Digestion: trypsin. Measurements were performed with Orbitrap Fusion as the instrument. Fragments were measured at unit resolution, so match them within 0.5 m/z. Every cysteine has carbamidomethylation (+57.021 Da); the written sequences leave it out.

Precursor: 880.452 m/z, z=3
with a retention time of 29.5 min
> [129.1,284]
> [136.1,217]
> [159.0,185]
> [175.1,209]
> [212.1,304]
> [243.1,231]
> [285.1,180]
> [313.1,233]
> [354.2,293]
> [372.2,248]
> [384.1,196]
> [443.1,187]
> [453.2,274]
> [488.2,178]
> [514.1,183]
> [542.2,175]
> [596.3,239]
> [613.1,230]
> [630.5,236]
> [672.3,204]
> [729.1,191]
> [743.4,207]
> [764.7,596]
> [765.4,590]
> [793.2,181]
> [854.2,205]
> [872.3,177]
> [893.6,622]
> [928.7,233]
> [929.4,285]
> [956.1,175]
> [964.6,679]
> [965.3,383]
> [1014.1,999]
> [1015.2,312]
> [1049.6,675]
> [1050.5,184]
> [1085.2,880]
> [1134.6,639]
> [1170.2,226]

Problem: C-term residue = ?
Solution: Arginine (R)

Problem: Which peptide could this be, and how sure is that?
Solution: GTAAAVAAVAAAEEEANQAEAAALANKR - 99%

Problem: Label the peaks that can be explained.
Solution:
mz,ion
1014.1,y20 2+
1085.2,y22 2+
964.6,y19 2+
1049.6,y21 2+
1134.6,y23 2+
893.6,y17 2+
765.4,b10-H2O
212.1,b3-H2O
354.2,b5-H2O
929.4,y18 2+
453.2,b6-H2O
372.2,b5
596.3,y17 3+ or b8-NH3
613.1,b8
1170.2,y24 2+
175.1,y1
743.4,y7
854.2,b11
672.3,y6
729.1,y14 2+
443.1,a6
159.0,b2
514.1,a7
793.2,y15 2+
285.1,y2-H2O
488.2,y4
542.2,b7

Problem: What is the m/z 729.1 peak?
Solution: Identity of m/z 729.1: y14 2+ - the last 14 residues (EANQAEAAALANKR), charge 2+.

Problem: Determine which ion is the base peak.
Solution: The identity of the m/z 1014.1 peak is y20 2+: the last 20 residues (VAAAEEEANQAEAAALANKR), charge 2+.

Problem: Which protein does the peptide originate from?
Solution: LD07342p (mip130, Q9W542, Drosophila melanogaster), residues 257 to 284.

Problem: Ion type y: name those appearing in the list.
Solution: y1, y4, y6, y7, y14, y15, y17, y18, y19, y20, y21, y22, y23 and y24.